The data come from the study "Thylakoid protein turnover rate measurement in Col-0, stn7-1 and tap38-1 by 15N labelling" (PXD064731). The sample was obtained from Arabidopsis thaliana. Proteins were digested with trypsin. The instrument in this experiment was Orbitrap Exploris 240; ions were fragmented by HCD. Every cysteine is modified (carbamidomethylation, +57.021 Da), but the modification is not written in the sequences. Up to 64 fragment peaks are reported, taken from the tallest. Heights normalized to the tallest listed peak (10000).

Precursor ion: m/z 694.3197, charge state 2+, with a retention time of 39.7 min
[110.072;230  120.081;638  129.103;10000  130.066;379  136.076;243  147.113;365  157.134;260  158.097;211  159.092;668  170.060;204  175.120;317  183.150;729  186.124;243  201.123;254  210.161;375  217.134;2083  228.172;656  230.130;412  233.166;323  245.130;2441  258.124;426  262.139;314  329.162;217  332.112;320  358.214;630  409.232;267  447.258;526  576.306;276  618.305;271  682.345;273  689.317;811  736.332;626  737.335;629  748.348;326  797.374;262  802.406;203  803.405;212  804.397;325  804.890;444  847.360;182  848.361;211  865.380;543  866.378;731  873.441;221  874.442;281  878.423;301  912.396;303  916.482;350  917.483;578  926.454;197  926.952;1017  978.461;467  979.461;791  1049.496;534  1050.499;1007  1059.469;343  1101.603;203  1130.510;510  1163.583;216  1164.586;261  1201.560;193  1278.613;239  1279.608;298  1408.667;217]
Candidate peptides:
1) WAAFDDLCPHR (high, 90%)
Modifications: only the fixed ones
Intensity explained: 13%
Cleavages seen: 7 of 10
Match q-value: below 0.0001
Neutral mass: 1386.625 Da
Order not shown by the fragments: W1-A2, L7-C8, P9-H10
What each peak is:
ion	m/z
H immonium	110.072
F immonium	120.081
W immonium	159.092
y(1)	175.120
a(2)	230.130
b(2)	258.124
b(3)	329.162
y(3)	409.232
y(5)	682.345
y(6)	797.374
y(7)	912.396
y(8)	1059.469
y(9)	1130.510
Further peaks fit a co-eluting peptide: KVPFISEDIALECEGKDK/3 at m/z 693.35, with y(1) 147.113, b(2) 228.172, y(2) 262.139, y(4) 447.258, y(6) 736.332, y(7) 865.380, b(8) 916.482, y(8) 978.461, y(9) 1049.496